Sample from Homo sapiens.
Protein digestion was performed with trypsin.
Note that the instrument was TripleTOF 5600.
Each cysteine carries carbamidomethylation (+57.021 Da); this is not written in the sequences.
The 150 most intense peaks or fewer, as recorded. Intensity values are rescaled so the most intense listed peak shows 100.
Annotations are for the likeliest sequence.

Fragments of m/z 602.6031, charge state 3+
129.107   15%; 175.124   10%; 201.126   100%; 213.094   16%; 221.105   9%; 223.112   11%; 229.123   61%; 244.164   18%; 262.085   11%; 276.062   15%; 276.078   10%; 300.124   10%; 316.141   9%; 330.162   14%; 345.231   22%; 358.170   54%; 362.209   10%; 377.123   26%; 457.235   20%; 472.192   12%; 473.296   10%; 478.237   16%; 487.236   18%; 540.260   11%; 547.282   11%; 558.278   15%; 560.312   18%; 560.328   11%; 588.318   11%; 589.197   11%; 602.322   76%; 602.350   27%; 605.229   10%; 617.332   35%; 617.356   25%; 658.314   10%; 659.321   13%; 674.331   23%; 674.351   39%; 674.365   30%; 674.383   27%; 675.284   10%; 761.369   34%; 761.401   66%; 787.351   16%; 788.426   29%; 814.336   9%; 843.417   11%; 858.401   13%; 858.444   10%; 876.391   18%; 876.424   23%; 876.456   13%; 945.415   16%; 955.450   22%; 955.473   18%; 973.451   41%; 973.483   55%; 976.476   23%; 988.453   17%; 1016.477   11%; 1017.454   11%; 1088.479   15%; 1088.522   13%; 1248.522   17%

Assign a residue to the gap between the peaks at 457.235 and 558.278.
Observed difference: 101.043. Matching residue: threonine (T). Residue mass: 101.048.

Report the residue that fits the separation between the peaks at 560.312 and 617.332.
Observed 57.020, residue mass 57.021, matched to glycine (G).

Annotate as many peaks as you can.
345.231 y3 +GLR, 560.312 y5 +SQ, 617.332 y6 +G, 674.365 y7 +G, 761.401 y8 +S, 876.424 y9 +D, 973.483 y10 +P, 487.236 y10++, 1088.479 y11 +D, 1248.522 y12 +C, 675.284 y13++ +T, 229.123 b2 +DL, 457.235 b4 +EV, 558.278 b5 +T, 858.401 y9-H2O, 955.450 y10-H2O, 478.237 y10-H2O++, 540.260 b5-H2O, 201.126 a2, 330.162 a3

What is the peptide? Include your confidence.
DLEVTCDPDSGGSQGLR, probability 99%

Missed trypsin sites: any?
Missed sites: 0.

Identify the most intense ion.
The m/z 201.126 peak is a2, meaning the first 2 residues (DL), charge 1+, minus CO.

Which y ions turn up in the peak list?
y3, y5, y6, y7, y8, y9, y10, y11, y12 and y13.